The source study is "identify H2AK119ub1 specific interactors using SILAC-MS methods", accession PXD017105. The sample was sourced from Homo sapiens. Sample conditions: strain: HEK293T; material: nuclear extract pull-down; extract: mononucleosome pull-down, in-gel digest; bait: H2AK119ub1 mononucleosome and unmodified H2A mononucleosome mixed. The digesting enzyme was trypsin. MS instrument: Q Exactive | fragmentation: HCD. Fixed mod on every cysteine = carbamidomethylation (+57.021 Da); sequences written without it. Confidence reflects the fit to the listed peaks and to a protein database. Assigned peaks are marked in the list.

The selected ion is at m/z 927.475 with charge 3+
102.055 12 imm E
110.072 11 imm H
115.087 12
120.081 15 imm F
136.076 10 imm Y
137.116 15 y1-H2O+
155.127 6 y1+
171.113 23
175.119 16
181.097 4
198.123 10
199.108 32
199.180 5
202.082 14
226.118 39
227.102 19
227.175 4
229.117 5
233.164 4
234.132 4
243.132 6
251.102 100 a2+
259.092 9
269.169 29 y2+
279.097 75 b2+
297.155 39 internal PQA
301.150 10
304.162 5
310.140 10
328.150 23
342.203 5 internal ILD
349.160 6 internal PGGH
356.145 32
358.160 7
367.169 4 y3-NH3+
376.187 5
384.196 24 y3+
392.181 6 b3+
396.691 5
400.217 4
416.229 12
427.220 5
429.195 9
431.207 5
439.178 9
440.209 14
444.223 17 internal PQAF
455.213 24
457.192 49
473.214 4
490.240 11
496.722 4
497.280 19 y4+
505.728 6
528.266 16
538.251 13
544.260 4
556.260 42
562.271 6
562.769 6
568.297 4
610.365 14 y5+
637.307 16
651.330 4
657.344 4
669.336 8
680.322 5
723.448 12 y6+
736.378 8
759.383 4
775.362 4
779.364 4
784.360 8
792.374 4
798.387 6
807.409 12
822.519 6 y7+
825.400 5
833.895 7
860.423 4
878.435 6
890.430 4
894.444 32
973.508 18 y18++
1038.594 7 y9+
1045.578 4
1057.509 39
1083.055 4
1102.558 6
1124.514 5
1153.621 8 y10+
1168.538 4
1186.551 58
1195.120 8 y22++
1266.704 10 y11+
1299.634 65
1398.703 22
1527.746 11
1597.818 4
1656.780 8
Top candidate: DYIPQAFPGGHSMILDSEVLLIDNK[Label:13C(6)15N(2)] [99%]
Share of listed intensity explained: 34%
Backbone bonds with an ion: 13 of 24
From protein: DNA ligase 3 (LIG3, P49916)
Position in protein: 543-567
Species: Homo sapiens